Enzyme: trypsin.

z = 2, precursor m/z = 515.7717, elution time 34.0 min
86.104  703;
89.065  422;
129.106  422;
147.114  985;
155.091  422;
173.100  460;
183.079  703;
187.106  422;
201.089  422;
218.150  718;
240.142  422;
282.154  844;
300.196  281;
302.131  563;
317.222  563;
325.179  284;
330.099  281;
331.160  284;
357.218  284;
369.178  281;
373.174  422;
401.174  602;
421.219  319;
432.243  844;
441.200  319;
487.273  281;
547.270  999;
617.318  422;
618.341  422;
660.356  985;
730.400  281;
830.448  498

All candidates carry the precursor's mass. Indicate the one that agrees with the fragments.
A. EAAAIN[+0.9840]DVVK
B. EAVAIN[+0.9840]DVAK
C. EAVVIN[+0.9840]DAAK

The answer is EAVAIN[+0.9840]DVAK, option B. Matched b and y fragment ions: 3 for A, 8 for B and 4 for C.

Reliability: 99%
Labelled peaks: y1 at 147.114 | y2 at 218.150 | y3 at 317.222 | y4 at 432.243 | y5 at 547.270 | y6 at 660.356 | y8 at 830.448 | b2 at 201.089 | y3-NH3 at 300.196 | b2-H2O at 183.079